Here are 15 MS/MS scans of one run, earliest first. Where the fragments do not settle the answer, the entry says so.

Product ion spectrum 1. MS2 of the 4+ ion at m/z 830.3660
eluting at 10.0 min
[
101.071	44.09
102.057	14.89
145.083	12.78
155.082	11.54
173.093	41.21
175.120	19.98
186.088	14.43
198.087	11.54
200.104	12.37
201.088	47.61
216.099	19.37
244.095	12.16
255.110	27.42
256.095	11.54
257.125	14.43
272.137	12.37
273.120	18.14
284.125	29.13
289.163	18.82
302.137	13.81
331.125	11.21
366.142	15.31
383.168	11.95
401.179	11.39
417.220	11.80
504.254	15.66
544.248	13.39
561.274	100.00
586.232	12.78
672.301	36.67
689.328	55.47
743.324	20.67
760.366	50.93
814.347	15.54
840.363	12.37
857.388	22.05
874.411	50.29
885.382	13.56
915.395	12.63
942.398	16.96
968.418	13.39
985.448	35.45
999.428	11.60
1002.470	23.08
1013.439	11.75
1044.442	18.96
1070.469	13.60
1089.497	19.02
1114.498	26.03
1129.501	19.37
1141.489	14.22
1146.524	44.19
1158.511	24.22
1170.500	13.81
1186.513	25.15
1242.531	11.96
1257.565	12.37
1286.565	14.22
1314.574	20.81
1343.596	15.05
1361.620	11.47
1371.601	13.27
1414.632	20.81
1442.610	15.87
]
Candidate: AETAGNDNRDAAQGAQGSQDSQGSQNAQGSQNR (confident)
Matched intensity: 80%; Measured neutral mass: 3317.435 Da
Peak labels:
101.071,imm. Q
102.057,imm. E
145.083,y(2)^2
173.093,a(2)
175.120,y(1)
186.088,QG internal
198.087,SQ-H2O internal
200.104,AQ internal
201.088,b(2)
216.099,SQ internal
255.110,QGS-H2O internal
257.125,AQG internal
272.137,y(2)-NH3
273.120,QGS internal
284.125,b(3)-H2O
289.163,y(2)
302.137,b(3)
331.125,SQD internal
401.179,QGSQ internal
417.220,y(3)
504.254,y(4)
544.248,y(5)-NH3
561.274,y(5)
672.301,y(6)-NH3
689.328,y(6)
760.366,y(7)
814.347,b(17)^2
857.388,y(8)-NH3
874.411,y(8)
985.448,y(9)-NH3
1002.470,y(9)
1044.442,b(10)
1089.497,y(10)
1129.501,y(11)-NH3
1146.524,y(11)
1158.511,a(12)
1186.513,b(12)
1257.565,y(12)-NH3
1286.565,a(13)
1314.574,b(13)
1343.596,y(13)-H2O
1361.620,y(13)
1371.601,b(14)
1414.632,a(15)
1442.610,b(15)

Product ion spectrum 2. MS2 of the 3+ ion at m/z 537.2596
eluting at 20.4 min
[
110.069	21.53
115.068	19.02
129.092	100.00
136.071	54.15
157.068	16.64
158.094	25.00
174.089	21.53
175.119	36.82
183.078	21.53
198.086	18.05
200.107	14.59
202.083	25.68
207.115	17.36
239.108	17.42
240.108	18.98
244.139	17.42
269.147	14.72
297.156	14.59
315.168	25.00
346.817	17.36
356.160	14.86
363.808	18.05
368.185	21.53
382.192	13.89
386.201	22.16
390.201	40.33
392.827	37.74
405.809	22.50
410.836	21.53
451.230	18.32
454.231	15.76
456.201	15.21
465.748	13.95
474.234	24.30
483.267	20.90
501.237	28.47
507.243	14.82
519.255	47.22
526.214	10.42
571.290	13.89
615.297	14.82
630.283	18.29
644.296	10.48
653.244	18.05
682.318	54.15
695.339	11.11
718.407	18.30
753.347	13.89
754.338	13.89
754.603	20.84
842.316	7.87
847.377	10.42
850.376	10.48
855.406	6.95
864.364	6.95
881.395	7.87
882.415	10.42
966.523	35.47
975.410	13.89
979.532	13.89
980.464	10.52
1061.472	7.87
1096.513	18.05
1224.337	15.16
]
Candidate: NSIAQSQQAYEQSR (confident)
Matched intensity: 27%; Measured neutral mass: 1608.757 Da
Peak labels:
158.094,y(1)-NH3
174.089,a(2)
175.119,y(1)
202.083,b(2)
244.139,y(2)-H2O
297.156,b(3)-H2O
315.168,b(3)
386.201,b(4)
501.237,y(4)-H2O
519.255,y(4)
682.318,y(5)
753.347,y(6)
881.395,y(7)
1096.513,y(9)

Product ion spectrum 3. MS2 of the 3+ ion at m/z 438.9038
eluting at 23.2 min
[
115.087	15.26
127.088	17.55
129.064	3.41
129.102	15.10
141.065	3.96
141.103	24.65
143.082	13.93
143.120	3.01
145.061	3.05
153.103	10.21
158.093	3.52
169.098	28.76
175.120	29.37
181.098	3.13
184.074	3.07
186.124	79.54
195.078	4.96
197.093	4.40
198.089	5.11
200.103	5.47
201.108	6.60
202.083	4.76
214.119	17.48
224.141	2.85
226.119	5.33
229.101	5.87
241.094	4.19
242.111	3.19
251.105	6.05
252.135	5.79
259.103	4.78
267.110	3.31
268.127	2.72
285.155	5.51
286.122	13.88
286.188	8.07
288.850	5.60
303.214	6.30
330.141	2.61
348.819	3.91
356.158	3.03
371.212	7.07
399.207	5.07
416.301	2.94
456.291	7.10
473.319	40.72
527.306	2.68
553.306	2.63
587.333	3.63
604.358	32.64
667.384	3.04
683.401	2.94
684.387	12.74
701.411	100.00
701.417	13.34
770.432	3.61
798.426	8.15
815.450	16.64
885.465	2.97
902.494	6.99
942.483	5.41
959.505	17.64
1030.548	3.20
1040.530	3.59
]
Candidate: NVAAGSNPMGIKR (confident)
Matched intensity: 71%; Measured neutral mass: 1313.690 Da
Peak labels:
115.087,AA-CO internal
129.064,AG internal
143.082,AA internal
145.061,GS internal
158.093,y(1)-NH3
175.120,y(1)
186.124,a(2)
197.093,b(2)-NH3
200.103,AAG internal
202.083,SN internal
214.119,b(2)
229.101,PM internal
241.094,GSN-H2O internal
259.103,GSN internal
268.127,b(3)-NH3
285.155,b(3)
286.122,PMG internal
286.188,y(2)-NH3
303.214,y(2)
330.141,AGSN internal
356.158,GSNP internal
399.207,PMGI internal
416.301,y(3)
456.291,y(4)-NH3
473.319,y(4)
587.333,y(5)-NH3
604.358,y(5)
684.387,y(6)-NH3
701.411,y(6)
798.426,y(7)-NH3
815.450,y(7)
885.465,y(8)-NH3
902.494,y(8)
942.483,y(9)-NH3
959.505,y(9)
1030.548,y(10)

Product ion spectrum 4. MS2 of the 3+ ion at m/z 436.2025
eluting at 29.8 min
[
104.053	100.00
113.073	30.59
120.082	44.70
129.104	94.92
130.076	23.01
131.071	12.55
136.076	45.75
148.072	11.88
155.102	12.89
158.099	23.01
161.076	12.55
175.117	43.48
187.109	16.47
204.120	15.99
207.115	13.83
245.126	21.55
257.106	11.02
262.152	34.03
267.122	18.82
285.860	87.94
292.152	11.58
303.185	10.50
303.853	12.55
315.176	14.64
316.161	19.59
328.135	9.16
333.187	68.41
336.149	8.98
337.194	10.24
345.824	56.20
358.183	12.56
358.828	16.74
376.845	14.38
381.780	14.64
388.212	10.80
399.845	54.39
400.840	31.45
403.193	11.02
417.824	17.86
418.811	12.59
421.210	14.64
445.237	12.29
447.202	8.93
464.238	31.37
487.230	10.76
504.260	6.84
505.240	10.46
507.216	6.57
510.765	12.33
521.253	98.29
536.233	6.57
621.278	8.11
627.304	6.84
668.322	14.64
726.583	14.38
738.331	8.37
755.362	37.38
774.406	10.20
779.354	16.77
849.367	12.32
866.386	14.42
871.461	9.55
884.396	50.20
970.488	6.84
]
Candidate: MYKESFGMASR (confident)
Matched intensity: 46%; Measured neutral mass: 1305.586 Da
Peak labels:
104.053,imm. M
120.082,imm. F
136.076,imm. Y
175.117,y(1)
245.126,y(2)-NH3
262.152,y(2)
267.122,a(2)
315.176,y(3)-H2O
316.161,y(3)-NH3
333.187,y(3)
421.210,YKE internal
447.202,y(4)-NH3
464.238,y(4)
521.253,y(5)
621.278,b(5)-H2O
668.322,y(6)
738.331,y(7)-NH3
755.362,y(7)
866.386,y(8)-H2O
884.396,y(8)

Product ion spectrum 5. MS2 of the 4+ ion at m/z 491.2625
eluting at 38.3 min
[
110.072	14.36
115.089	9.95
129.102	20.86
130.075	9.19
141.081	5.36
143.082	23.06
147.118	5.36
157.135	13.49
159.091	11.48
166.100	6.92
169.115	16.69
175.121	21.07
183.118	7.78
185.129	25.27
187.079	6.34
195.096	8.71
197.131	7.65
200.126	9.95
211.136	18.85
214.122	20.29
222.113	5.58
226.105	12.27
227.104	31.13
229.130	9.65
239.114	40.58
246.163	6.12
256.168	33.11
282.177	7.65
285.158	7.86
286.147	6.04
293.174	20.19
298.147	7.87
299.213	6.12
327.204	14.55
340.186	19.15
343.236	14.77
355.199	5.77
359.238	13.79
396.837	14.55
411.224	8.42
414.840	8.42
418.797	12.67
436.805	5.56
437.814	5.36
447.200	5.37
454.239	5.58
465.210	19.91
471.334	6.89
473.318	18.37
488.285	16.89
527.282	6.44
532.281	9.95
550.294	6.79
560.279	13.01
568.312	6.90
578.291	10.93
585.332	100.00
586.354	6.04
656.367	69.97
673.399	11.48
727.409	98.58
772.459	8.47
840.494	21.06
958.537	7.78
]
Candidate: HTPEIAQNLGEVSDKPVK (confident)
Matched intensity: 28%; Measured neutral mass: 1961.021 Da
Peak labels:
110.072,imm. H
129.102,y(1)-H2O
239.114,b(2)
285.158,NLG internal
340.186,PEI internal
343.236,y(3)
411.224,PEIA internal
447.200,b(4)-H2O
465.210,b(4)
471.334,y(4)
560.279,b(5)-H2O
578.291,b(5)
586.354,y(5)
656.367,y(6)-NH3
673.399,y(6)
772.459,y(7)
958.537,y(9)

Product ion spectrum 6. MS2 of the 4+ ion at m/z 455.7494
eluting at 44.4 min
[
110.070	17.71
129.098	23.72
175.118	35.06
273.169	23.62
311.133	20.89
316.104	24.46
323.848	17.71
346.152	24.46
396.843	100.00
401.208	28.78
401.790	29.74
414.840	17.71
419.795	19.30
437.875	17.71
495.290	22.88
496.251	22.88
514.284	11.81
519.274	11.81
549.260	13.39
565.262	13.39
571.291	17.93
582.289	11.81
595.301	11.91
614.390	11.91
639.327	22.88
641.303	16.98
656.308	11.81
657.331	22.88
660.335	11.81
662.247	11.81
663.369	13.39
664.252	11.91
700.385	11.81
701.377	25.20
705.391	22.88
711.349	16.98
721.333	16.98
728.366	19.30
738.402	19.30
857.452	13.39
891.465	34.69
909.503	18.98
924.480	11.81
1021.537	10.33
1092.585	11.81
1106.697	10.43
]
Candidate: QRIDSGAAGLLVTHEPR (fairly confident)
Matched intensity: 26%; Measured neutral mass: 1818.968 Da
Peak labels:
110.070,imm. H
175.118,y(1)
401.208,y(3)
496.251,b(4)-NH3
582.289,b(5)-H2O
639.327,y(5)
657.331,b(6)
701.377,b(14)-H2O^2
711.349,b(7)-NH3
728.366,b(7)
738.402,y(6)

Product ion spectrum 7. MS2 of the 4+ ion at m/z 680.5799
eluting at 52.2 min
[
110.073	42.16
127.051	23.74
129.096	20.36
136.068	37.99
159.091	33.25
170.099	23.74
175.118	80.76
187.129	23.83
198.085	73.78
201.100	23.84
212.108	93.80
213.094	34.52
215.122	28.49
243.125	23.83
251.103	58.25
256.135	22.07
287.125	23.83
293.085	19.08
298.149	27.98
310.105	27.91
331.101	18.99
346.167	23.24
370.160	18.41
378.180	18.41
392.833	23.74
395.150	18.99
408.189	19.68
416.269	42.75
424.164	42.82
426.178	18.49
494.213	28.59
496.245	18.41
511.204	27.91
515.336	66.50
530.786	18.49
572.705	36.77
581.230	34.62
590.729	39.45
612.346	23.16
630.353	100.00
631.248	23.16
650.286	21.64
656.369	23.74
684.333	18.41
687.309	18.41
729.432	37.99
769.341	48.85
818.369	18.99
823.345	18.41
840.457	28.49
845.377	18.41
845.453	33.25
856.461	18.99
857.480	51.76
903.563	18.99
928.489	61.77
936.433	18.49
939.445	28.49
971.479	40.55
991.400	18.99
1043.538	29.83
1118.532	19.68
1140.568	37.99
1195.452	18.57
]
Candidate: GSAVNSDGHSNGLTAPNPDAQVDVLQR (fairly confident)
Matched intensity: 29%; Measured neutral mass: 2718.290 Da
Peak labels:
110.073,imm. H
127.051,b(2)-H2O
175.118,y(1)
198.085,b(3)-H2O
416.269,y(3)
515.336,y(4)
612.346,y(5)-H2O
630.353,y(5)
729.432,y(6)
840.457,y(7)-NH3
857.480,y(7)
1043.538,y(9)

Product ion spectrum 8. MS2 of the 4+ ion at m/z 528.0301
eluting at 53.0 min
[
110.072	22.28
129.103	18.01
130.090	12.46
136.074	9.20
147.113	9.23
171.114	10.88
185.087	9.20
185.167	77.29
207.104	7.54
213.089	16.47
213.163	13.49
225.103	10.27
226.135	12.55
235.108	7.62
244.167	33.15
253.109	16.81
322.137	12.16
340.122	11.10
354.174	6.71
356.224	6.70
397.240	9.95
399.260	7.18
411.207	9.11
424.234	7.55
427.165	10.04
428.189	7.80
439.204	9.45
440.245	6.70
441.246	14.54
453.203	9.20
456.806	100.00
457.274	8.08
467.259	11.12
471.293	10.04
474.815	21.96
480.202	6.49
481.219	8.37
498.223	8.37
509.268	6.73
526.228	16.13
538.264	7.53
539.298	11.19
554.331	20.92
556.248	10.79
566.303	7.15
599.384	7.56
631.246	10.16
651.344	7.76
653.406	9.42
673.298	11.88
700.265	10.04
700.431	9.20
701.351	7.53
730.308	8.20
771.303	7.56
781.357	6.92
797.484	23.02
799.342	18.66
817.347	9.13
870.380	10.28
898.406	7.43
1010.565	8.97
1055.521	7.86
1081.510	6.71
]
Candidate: LVVSDHSFGSAPDPTKNLPK (fairly confident)
Matched intensity: 34%; Measured neutral mass: 2108.091 Da
Peak labels:
110.072,imm. H
129.103,y(1)-H2O
147.113,y(1)
185.167,a(2)
213.163,b(2)
244.167,y(2)
340.122,SDH internal
399.260,b(4)
441.246,PTKN internal
457.274,TKNL internal
471.293,y(4)
554.331,PTKNL internal
599.384,y(5)
651.344,b(6)
700.431,y(6)
797.484,y(7)

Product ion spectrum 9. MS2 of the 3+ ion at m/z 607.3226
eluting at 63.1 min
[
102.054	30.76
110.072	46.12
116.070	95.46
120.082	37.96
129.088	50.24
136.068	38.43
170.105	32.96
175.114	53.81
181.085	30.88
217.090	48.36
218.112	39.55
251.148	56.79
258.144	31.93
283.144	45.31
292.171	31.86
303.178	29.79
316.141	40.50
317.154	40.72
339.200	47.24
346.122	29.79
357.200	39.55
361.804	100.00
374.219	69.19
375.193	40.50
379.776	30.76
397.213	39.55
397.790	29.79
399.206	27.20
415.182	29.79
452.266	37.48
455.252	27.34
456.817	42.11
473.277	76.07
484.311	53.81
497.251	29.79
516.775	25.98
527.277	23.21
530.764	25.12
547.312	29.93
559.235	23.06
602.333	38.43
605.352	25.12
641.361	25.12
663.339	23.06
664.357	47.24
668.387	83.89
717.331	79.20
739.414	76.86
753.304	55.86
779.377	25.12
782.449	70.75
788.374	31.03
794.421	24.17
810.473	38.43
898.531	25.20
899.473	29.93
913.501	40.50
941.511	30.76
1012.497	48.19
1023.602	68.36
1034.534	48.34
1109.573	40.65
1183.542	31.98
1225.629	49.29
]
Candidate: NRAGIVGAAMAVNQHLTP (fairly confident)
Matched intensity: 21%; Measured neutral mass: 1818.946 Da
Peak labels:
110.072,imm. H
116.070,y(1)
397.213,b(9)-NH3^2
399.206,b(4)
497.251,y(9)-NH3^2
668.387,b(7)
739.414,b(8)
810.473,b(9)
913.501,a(10)
941.511,b(10)
1225.629,b(13)

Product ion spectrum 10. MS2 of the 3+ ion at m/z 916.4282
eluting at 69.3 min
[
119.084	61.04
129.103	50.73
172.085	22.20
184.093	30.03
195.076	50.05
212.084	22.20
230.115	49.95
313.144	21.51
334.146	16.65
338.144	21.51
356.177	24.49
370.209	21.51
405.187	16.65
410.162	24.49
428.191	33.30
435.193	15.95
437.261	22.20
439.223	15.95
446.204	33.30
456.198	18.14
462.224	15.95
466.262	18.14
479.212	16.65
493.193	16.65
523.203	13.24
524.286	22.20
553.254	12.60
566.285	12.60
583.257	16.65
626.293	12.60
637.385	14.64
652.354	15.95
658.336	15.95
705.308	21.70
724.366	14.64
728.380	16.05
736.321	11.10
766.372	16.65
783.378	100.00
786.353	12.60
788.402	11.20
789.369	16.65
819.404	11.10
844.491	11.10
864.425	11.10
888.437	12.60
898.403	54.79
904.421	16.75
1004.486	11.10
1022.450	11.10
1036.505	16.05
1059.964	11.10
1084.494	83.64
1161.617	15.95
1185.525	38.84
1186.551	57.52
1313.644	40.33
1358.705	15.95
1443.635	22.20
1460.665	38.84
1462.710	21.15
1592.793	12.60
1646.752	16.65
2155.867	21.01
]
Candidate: TQLDGNGGVTGTGEFKTWDMQSVYR (fairly confident)
Matched intensity: 31%; Measured neutral mass: 2746.263 Da
Peak labels:
230.115,b(2)
435.193,TGEF internal
437.261,y(3)
524.286,y(4)
652.354,y(5)
766.372,y(6)-NH3
783.378,y(6)
898.403,y(7)
1084.494,y(8)
1185.525,y(9)
1313.644,y(10)
1646.752,y(13)

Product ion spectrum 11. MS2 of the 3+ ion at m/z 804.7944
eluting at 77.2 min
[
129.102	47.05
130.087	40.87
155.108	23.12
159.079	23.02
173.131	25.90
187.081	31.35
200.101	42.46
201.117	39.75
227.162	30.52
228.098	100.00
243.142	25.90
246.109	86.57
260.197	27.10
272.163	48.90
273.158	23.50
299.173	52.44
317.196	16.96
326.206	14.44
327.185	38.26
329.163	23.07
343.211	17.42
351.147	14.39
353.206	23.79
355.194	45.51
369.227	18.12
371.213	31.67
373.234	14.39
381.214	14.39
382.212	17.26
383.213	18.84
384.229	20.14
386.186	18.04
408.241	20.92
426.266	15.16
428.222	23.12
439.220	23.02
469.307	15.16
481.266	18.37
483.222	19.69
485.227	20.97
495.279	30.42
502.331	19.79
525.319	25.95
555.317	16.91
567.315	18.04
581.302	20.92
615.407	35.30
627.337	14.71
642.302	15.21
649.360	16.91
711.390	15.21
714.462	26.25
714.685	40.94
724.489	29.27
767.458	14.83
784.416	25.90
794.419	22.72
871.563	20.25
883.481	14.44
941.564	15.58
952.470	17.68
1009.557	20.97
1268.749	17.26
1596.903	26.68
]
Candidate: SGTVTGLTVAAGEGVNKGVVLLEIK (fairly confident)
Matched intensity: 35%; Measured neutral mass: 2411.361 Da
Peak labels:
129.102,y(1)-H2O
130.087,y(1)-NH3
200.101,AAG internal
228.098,b(3)-H2O
246.109,b(3)
260.197,y(2)
272.163,TGL internal
299.173,VAAG internal
428.222,b(5)-H2O
485.227,b(6)-H2O
502.331,y(4)
615.407,y(5)
714.462,y(6)
1596.903,y(16)

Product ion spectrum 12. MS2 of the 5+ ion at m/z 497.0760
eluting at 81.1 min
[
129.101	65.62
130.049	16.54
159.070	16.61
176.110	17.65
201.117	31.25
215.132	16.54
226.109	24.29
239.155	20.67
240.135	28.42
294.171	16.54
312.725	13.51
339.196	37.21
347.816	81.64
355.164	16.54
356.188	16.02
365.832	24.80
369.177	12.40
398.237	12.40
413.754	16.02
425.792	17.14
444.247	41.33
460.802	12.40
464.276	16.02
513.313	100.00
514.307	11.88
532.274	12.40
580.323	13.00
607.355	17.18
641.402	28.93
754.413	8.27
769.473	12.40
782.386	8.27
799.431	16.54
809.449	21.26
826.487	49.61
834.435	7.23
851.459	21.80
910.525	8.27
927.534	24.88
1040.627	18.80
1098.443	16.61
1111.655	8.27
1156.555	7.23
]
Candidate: DSKLINGAIEDLTAITGQKPQLR (fairly confident)
Matched intensity: 40%; Measured neutral mass: 2480.344 Da
Peak labels:
356.188,b(7)-NH3^2
398.237,LING internal
413.754,y(7)^2
444.247,b(4)
464.276,y(8)^2
513.313,y(4)
641.402,y(5)
769.473,y(6)
799.431,b(8)
809.449,y(7)-NH3
826.487,y(7)
910.525,y(8)-NH3
927.534,y(8)
1040.627,y(9)
1111.655,y(10)

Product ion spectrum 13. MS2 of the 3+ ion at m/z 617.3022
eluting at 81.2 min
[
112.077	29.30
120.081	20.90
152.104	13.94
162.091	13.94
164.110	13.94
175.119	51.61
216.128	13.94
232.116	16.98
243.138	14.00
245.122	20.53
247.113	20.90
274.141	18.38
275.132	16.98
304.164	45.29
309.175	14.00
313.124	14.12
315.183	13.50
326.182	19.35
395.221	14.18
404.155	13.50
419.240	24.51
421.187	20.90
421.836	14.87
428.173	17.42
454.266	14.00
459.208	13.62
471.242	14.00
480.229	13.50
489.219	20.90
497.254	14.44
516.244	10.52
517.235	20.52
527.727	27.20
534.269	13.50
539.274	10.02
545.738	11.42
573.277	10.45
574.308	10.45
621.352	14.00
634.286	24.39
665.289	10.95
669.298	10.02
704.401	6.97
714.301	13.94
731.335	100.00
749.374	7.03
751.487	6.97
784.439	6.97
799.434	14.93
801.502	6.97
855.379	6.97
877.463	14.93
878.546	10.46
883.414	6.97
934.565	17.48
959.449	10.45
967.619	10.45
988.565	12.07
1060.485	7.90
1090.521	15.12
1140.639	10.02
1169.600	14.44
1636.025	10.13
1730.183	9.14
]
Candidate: QYELMIILDPSQDER (fairly confident)
Matched intensity: 31%; Measured neutral mass: 1848.885 Da
Peak labels:
175.119,y(1)
304.164,y(2)
404.155,b(3)-NH3
480.229,y(8)^2
516.244,b(4)-H2O
517.235,b(4)-NH3
534.269,b(4)
634.286,y(5)
665.289,b(5)
714.301,y(6)-NH3
731.335,y(6)
959.449,y(8)

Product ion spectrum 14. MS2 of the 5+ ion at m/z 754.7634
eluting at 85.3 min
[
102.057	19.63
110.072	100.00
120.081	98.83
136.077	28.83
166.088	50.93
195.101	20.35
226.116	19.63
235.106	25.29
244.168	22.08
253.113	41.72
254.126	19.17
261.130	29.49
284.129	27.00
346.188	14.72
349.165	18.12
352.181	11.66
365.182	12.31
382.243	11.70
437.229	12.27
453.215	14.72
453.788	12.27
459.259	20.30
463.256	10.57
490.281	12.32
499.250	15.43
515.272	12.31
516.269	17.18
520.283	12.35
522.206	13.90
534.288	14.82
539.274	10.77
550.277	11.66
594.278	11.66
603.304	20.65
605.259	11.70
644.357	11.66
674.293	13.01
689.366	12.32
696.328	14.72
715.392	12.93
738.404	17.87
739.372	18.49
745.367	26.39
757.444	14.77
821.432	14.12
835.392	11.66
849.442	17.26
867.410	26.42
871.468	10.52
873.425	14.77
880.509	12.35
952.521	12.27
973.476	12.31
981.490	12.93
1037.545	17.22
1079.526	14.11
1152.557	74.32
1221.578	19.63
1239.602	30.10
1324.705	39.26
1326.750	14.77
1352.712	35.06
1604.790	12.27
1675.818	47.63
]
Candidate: FVREYATLGDSLHDAAQAYIADIHAGTFPGEAESF (tentative)
Measured neutral mass: 3768.781 Da
Peak labels:
102.057,imm. E
110.072,imm. H
120.081,imm. F
136.077,imm. Y
166.088,y(1)
235.106,y(2)-H2O
745.367,b(13)^2
849.442,b(7)-H2O
873.425,y(25)^3
973.476,b(18)^2
1037.545,b(9)
1152.557,b(10)
1221.578,b(11)-H2O
1239.602,b(11)
1604.790,b(14)
1675.818,b(15)

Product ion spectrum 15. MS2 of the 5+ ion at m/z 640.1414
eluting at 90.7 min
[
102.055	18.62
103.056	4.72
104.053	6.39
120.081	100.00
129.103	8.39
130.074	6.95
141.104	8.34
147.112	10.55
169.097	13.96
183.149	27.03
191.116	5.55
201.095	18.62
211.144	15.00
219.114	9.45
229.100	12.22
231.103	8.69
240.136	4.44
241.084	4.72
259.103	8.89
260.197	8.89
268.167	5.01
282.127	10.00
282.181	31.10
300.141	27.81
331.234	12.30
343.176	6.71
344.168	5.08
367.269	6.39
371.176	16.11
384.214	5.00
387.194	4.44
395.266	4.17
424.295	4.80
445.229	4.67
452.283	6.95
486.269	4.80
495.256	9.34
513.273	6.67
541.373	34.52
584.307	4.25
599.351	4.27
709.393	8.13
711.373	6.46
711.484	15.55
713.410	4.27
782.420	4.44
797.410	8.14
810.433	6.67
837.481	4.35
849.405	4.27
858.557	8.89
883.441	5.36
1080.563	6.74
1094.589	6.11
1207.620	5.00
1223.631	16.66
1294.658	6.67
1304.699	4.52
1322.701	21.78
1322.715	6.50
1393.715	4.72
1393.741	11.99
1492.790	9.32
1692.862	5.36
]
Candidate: APMAPGTKEPVKDAAEVVAFAEEFGLPIAIK (fairly confident)
Matched intensity: 64%; Measured neutral mass: 3195.671 Da
Peak labels:
102.055,imm. E
104.053,imm. M
120.081,imm. F
129.103,y(1)-H2O
141.104,a(2)
147.112,y(1)
169.097,b(2)
183.149,LP-CO internal
211.144,LP internal
219.114,AF internal
229.100,PM internal
260.197,y(2)
268.167,GLP internal
282.127,b(3)-H2O
282.181,PIA internal
300.141,b(3)
331.234,y(3)
371.176,b(4)
395.266,LPIA internal
541.373,y(5)
711.484,y(7)
797.410,b(16)^2
858.557,y(8)
883.441,b(9)
1322.701,b(13)
1393.715,b(14)
1692.862,b(17)

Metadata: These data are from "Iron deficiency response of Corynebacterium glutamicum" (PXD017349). Species: Corynebacterium glutamicum ATCC 13032. The study examines how the soil bacterium Corynebacterium glutamicum adjusts its proteome to iron limitation during growth in glucose minimal medium. Wild-type cells were grown with regular (36 µM) or low (1 µM) iron in biological triplicates, with technical replicates, and harvested in late exponential phase. They were analysed by shotgun nanoLC-MS/MS and SWATH-MS quantification. Sample conditions: strain: ATCC 13032; genotype: wild type; material: cells; medium: glucose minimal medium; time: late exponential phase; treatment: regular iron; dose: 36 µM iron. Enzyme: trypsin. The data come from TripleTOF 6600.